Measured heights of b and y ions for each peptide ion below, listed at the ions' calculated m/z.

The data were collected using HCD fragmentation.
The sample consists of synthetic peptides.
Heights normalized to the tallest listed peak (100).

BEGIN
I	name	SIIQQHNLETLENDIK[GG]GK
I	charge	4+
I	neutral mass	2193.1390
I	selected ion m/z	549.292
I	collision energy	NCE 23
147.113 [4] = y1;
201.123 [37] = b2;
204.134 [16] = y2;
280.182 [5] = y4²⁺;
314.207 [6] = b3;
394.717 [8] = y6²⁺;
442.266 [2] = b4;
446.272 [46] = y3;
459.238 [5] = y7²⁺;
467.759 [3] = b8²⁺;
515.780 [4] = y8²⁺;
532.280 [7] = b9²⁺;
559.356 [20] = y4;
566.304 [7] = y9²⁺;
582.804 [15] = b10²⁺;
584.967 [3] = y14³⁺;
627.654 [13] = y15³⁺;
630.825 [10] = y10²⁺;
639.346 [14] = b11²⁺;
665.348 [100] = y16³⁺;
674.383 [17] = y5;
687.367 [3] = y11²⁺;
703.867 [13] = b12²⁺;
760.889 [2] = b13²⁺;
788.426 [28] = y6;
818.402 [13] = b14²⁺;
917.469 [14] = y7;
934.510 [2] = b8;
1030.553 [2] = y8;
1063.553 [3] = b9;
1131.600 [2] = y9;
1164.601 [3] = b10
END

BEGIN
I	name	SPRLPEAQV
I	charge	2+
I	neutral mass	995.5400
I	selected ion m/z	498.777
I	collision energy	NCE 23
118.086 [13] = y1;
185.092 [1] = b2;
246.145 [18] = y2;
317.182 [6] = y3;
340.690 [7] = b6²⁺;
341.193 [7] = b3;
376.208 [44] = b7²⁺;
440.238 [100] = b8²⁺;
454.277 [18] = b4;
543.277 [8] = y5;
551.330 [2] = b5;
656.361 [2] = y6;
680.373 [50] = b6;
751.410 [69] = b7;
812.462 [1] = y7;
879.468 [38] = b8
END

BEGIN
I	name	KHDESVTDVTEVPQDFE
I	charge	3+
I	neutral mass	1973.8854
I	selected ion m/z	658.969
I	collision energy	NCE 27
148.060 [100] = y1;
295.129 [53] = y2;
348.669 [4] = b6²⁺;
410.156 [5] = y3;
456.707 [35] = b8²⁺;
506.241 [28] = b9²⁺;
510.231 [4] = b4;
556.765 [21] = b10²⁺;
621.286 [75] = b11²⁺;
635.267 [74] = y5;
670.820 [63] = b12²⁺;
696.331 [12] = b6;
719.346 [4] = b13²⁺;
734.336 [9] = y6;
783.376 [5] = b14²⁺;
797.379 [9] = b7;
840.889 [33] = b15²⁺;
912.406 [19] = b8;
914.423 [12] = b16²⁺;
1011.474 [18] = b9;
1241.564 [14] = b11;
1340.633 [28] = b12
END

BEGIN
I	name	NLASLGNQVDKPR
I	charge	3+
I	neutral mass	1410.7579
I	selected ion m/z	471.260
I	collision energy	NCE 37
175.119 [21] = y1;
200.637 [1] = y3²⁺;
228.134 [46] = b2;
258.150 [7] = y4²⁺;
272.172 [73] = y2;
299.171 [14] = b3;
307.685 [2] = y5²⁺;
371.714 [5] = y6²⁺;
400.267 [100] = y3;
428.735 [10] = y7²⁺;
457.246 [40] = y8²⁺;
513.788 [19] = y9²⁺;
515.294 [60] = y4;
557.304 [17] = y10²⁺;
592.823 [10] = y11²⁺;
614.362 [44] = y5;
742.421 [22] = y6;
856.464 [14] = y7;
897.479 [8] = b9;
913.485 [55] = y8;
1026.569 [7] = y9;
1113.601 [2] = y10
END

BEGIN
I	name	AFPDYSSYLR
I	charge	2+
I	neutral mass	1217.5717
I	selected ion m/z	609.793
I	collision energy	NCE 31
175.119 [3] = y1;
219.113 [7] = b2;
451.266 [2] = y3;
500.740 [100] = y8²⁺;
538.298 [8] = y4;
574.275 [3] = y9²⁺;
625.330 [20] = y5;
788.394 [38] = y6;
903.421 [33] = y7;
1000.473 [52] = y8
END

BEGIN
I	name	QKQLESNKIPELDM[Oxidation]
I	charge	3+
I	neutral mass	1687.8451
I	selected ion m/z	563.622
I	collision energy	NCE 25
166.053 [100] = y1;
281.080 [51] = y2;
314.177 [3] = b5²⁺;
385.219 [4] = b3;
394.164 [9] = y3;
431.223 [2] = y7²⁺;
478.762 [9] = b8²⁺;
498.303 [2] = b4;
535.304 [33] = b9²⁺;
583.830 [3] = b10²⁺;
620.260 [45] = y5;
627.346 [2] = b5;
648.351 [23] = b11²⁺;
704.893 [30] = b12²⁺;
733.344 [5] = y6;
762.407 [65] = b13²⁺;
828.421 [3] = b7;
861.439 [3] = y7;
1062.514 [3] = y9;
1069.600 [5] = b9
END

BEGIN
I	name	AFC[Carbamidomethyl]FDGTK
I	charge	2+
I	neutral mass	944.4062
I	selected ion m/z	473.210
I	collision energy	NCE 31
147.113 [7] = y1;
219.113 [12] = b2;
248.160 [4] = y2;
305.182 [32] = y3;
364.158 [7] = y6²⁺;
379.143 [3] = b3;
420.209 [18] = y4;
437.692 [8] = y7²⁺;
567.277 [36] = y5;
727.308 [100] = y6;
874.376 [8] = y7
END

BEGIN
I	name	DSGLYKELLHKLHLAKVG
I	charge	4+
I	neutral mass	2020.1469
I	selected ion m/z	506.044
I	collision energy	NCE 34
175.108 [23] = y2;
203.066 [30] = b2;
244.166 [5] = y5²⁺;
260.088 [16] = b3;
303.203 [21] = y3;
312.695 [13] = y6²⁺;
334.878 [19] = y9³⁺;
369.237 [3] = y7²⁺;
372.573 [8] = y10³⁺;
373.172 [9] = b4;
374.240 [21] = y4;
410.268 [8] = y11³⁺;
433.285 [17] = y8²⁺;
495.980 [22] = y13³⁺;
501.814 [77] = y9²⁺;
512.284 [8] = b13³⁺;
536.235 [5] = b5;
550.335 [77] = y14³⁺;
558.356 [26] = y10²⁺;
588.029 [30] = y15³⁺;
607.037 [100] = y16³⁺;
614.898 [14] = y11²⁺;
624.383 [22] = y6;
636.047 [27] = y17³⁺;
679.419 [27] = y12²⁺;
737.467 [14] = y7;
743.467 [17] = y13²⁺;
767.922 [5] = b13²⁺;
793.373 [18] = b7;
824.998 [13] = y14²⁺;
865.562 [9] = y8;
906.457 [8] = b8
END

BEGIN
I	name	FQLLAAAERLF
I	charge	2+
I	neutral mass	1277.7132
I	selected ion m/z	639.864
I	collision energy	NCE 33
276.134 [100] = b2;
279.170 [1] = y2;
389.218 [33] = b3;
435.271 [6] = y3;
502.302 [2] = b4;
557.324 [3] = b10²⁺;
564.314 [6] = y4;
573.340 [1] = b5;
635.351 [15] = y5;
706.388 [32] = y6;
777.425 [57] = y7;
890.509 [40] = y8;
1003.594 [45] = y9
END

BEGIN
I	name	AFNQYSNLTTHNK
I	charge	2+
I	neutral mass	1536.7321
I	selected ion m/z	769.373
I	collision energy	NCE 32
147.113 [22] = y1;
219.113 [38] = b2;
261.156 [27] = y2;
333.156 [28] = b3;
398.215 [39] = y3;
461.214 [16] = b4;
499.262 [37] = y4;
600.310 [40] = y5;
603.299 [11] = y10²⁺;
624.278 [10] = b5;
660.321 [25] = y11²⁺;
713.394 [11] = y6;
733.855 [4] = y12²⁺;
827.437 [21] = y7;
914.469 [100] = y8;
938.437 [6] = b8;
1077.532 [99] = y9;
1205.591 [18] = y10;
1319.634 [19] = y11
END

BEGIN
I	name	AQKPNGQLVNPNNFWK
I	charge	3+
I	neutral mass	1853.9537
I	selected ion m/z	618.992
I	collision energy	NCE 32
147.113 [14] = y1;
200.103 [28] = b2;
298.661 [3] = b6²⁺;
328.198 [3] = b3;
333.192 [15] = y2;
354.677 [3] = y5²⁺;
362.690 [16] = b7²⁺;
403.203 [32] = y6²⁺;
419.233 [12] = b8²⁺;
460.225 [5] = y7²⁺;
468.767 [2] = b9²⁺;
480.261 [10] = y3;
539.294 [3] = b5;
594.303 [13] = y4;
596.315 [5] = b6;
708.346 [18] = y5;
724.374 [47] = b7;
764.389 [1] = y13²⁺;
805.399 [100] = y6;
828.436 [6] = y14²⁺;
837.458 [41] = b8;
919.442 [70] = y7;
936.526 [7] = b9;
1018.510 [17] = y8;
1050.569 [4] = b10;
1131.595 [4] = y9
END

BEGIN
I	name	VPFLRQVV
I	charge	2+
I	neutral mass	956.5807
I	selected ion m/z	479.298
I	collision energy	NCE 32
118.086 [9] = y1;
197.128 [11] = b2;
217.155 [3] = y2;
344.197 [1] = b3;
371.224 [24] = b6²⁺;
381.237 [1] = y6²⁺;
420.758 [2] = b7²⁺;
429.763 [87] = y7²⁺;
501.314 [12] = y4;
613.382 [2] = b5;
614.398 [56] = y5;
741.441 [16] = b6;
761.467 [100] = y6;
840.509 [2] = b7;
858.520 [52] = y7
END

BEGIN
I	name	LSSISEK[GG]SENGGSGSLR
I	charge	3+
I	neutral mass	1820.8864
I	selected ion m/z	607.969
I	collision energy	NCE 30
175.119 [17] = y1;
201.123 [64] = b2;
288.155 [18] = b3;
288.203 [6] = y2;
374.191 [4] = y8²⁺;
375.235 [8] = y3;
432.257 [30] = y4;
519.289 [30] = y5;
576.310 [40] = y6;
595.288 [9] = b10²⁺;
603.297 [55] = y11²⁺;
617.314 [3] = b6;
633.331 [91] = y7;
667.818 [17] = y12²⁺;
711.334 [100] = y13²⁺;
747.374 [74] = y8;
767.876 [25] = y14²⁺;
811.392 [46] = y15²⁺;
854.908 [48] = y16²⁺;
876.417 [35] = y9;
963.449 [89] = y10;
1205.587 [14] = y11;
1421.661 [8] = y13
END